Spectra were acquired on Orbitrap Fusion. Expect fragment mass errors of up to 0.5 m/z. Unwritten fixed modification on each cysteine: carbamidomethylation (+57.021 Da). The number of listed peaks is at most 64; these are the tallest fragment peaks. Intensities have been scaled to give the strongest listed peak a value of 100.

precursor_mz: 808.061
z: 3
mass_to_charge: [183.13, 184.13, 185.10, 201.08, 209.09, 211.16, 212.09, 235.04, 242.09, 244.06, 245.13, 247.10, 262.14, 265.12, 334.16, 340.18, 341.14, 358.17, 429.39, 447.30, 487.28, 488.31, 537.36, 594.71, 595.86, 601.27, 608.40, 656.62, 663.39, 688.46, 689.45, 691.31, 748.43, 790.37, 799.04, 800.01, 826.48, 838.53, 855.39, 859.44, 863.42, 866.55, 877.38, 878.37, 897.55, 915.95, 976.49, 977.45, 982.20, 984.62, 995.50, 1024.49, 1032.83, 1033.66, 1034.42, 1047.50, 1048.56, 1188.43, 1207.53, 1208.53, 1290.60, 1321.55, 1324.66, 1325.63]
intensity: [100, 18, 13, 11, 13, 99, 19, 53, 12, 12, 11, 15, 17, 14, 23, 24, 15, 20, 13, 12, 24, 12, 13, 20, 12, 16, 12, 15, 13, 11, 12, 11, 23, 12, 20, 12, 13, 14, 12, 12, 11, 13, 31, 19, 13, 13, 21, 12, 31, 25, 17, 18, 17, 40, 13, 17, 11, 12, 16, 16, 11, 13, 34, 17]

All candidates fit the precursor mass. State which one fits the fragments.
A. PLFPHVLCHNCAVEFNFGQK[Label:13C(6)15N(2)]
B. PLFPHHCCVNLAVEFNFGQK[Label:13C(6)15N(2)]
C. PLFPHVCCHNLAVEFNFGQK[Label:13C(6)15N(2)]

A, PLFPHVLCHNCAVEFNFGQK[Label:13C(6)15N(2)]. Matching the b and y ions to the spectrum gives 20 for A, 15 for B and 17 for C.

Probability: 99%
Fragment ions: a2 at 183.13; b2 at 211.16; y2-H2O at 265.12; y3 at 340.18; b3 at 358.17; y4 at 487.28; y5 at 601.27; b10 2+ at 608.40; a6 at 663.39; b11 2+ at 688.46; b6 at 691.31; y6 at 748.43; y7-H2O at 859.44; y14 2+ at 866.55; y7 at 877.38; y7 M+1 at 878.37; y15 2+ at 915.95; y8 at 976.49; y8 M+1 at 977.45; y16 2+ at 984.62; y9 at 1047.50; y9 M+1 at 1048.56; y10 at 1207.53; y11 at 1321.55